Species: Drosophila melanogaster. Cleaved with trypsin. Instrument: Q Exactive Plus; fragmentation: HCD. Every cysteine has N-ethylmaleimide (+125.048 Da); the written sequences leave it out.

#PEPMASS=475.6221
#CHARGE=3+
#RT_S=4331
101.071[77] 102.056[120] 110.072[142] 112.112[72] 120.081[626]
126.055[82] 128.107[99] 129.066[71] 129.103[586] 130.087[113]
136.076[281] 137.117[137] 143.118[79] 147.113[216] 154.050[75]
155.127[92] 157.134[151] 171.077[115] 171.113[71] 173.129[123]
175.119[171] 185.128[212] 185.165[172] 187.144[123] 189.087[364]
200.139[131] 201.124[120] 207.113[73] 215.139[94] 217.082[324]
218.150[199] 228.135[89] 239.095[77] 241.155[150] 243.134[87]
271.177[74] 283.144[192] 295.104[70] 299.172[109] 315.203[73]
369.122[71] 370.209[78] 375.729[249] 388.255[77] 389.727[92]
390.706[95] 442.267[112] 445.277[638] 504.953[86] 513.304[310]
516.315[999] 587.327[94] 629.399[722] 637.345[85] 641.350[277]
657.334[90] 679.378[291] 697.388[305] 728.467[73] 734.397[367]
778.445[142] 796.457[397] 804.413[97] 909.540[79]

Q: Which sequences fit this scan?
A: AKLEPGTVLAGGIAK
Probability: 99%

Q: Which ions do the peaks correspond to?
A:
147.113 y1
218.150 y2
388.255 y4
445.277 y5
516.315 y6
629.399 y7
315.203 y7++
728.467 y8
200.139 b2
442.267 b4
697.388 b7
796.457 b8
909.540 b9
129.103 y1-H2O
130.087 y1-NH3
201.124 y2-NH3
679.378 b7-H2O
778.445 b8-H2O
389.727 b8-H2O++
228.135 internal GGI
299.172 internal LAGG
102.056 Imm-E

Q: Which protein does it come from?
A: Hephaestus, isoform Y (heph, A0A0B4K6W9), residues 351 to 365.